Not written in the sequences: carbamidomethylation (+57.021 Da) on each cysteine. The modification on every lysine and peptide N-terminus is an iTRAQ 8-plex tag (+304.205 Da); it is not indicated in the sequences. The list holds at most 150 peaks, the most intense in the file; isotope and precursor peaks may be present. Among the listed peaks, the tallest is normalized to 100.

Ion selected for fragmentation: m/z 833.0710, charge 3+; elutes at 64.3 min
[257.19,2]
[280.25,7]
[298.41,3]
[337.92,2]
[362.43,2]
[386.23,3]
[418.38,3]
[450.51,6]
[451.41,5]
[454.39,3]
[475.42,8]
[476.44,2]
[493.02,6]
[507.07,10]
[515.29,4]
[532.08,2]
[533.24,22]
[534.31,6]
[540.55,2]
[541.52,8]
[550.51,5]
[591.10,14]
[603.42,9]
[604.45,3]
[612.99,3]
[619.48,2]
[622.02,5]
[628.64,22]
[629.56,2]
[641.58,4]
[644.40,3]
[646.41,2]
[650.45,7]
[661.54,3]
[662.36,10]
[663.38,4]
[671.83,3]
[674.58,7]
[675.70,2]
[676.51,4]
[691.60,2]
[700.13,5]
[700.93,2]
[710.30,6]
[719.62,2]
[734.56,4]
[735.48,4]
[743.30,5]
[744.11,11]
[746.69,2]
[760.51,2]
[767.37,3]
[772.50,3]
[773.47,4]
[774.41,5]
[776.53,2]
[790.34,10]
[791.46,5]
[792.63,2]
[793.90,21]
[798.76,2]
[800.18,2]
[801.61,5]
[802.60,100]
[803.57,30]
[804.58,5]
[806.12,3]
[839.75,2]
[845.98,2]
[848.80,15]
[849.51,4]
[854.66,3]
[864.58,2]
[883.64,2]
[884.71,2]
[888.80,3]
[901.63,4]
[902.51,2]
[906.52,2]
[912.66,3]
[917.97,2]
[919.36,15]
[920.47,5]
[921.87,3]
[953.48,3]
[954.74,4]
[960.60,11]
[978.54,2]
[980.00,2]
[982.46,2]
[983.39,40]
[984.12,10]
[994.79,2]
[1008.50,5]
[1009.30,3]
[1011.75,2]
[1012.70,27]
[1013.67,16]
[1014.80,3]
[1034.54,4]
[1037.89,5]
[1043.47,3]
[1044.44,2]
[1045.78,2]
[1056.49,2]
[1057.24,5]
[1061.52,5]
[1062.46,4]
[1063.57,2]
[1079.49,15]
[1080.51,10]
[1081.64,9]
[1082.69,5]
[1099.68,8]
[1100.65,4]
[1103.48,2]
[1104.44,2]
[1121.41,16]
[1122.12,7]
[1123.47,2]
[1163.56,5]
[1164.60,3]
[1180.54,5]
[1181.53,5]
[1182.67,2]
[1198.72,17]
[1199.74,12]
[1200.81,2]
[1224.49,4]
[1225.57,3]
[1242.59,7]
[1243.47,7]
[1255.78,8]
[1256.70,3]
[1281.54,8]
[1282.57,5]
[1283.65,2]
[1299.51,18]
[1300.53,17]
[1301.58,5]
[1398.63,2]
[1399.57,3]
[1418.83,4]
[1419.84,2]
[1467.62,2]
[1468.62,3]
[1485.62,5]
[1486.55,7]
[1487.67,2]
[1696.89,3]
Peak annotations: 257.19 y2; 386.23 y3; 533.24 y4; 662.36 y5; 790.34 y6; 919.36 y7; 1079.49 y8; 1299.51 y10; 1398.63 y11; 1485.62 y12; 743.30 y12(2+); 848.80 y14(2+); 475.42 b2; 603.42 b3; 674.58 b4; 802.60 b5; 1012.70 b7; 507.07 b7(2+); 1099.68 b8; 1198.72 b9; 1255.78 b10; 628.64 b10(2+); 1418.83 b11; 983.39 b15(2+); 1121.41 b17(2+); 1281.54 y10-H2O; 591.10 b9-H2O(2+); 476.44 b2 M+1; 534.31 y4 M+1; 604.45 b3 M+1; 663.38 y5 M+1; 675.70 b4 M+1; 791.46 y6 M+1; 803.57 b5 M+1; 920.47 y7 M+1; 1013.67 b7 M+1; 1080.51 y8 M+1; 1100.65 b8 M+1; 1199.74 b9 M+1; 1256.70 b10 M+1; 1282.57 y10-H2O M+1; 1300.53 y10 M+1; 1419.84 b11 M+1
Best candidate: GIQAQPISVGYCEQEFEHT - firm, 99%
Chemical formula: C102[13C]7H165N28[15N]O36S
Monoisotopic mass: 2496.1898 Da
Precursor error: +0.6 ppm
Share of listed intensity explained: 57%
Backbone bonds with an ion: 15 of 18
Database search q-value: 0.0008
Protein match: Beta-hexosaminidase subunit alpha (Hexa, Q641X3)
Order not fixed by the main ion series: G1-I2, P6-I7, H18-T19

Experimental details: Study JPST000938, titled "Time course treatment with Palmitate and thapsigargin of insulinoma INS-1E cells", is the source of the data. Source species: Rattus rattus. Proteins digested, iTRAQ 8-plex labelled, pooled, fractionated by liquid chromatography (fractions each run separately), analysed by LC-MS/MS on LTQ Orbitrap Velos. Recorded for this sample: material: INS-1E insulinoma cells; strain: INS-1E. Proteins were digested with trypsin. Note that the data were acquired on LTQ Orbitrap Velos with CID fragmentation. Fragment tolerance: 0.5 m/z.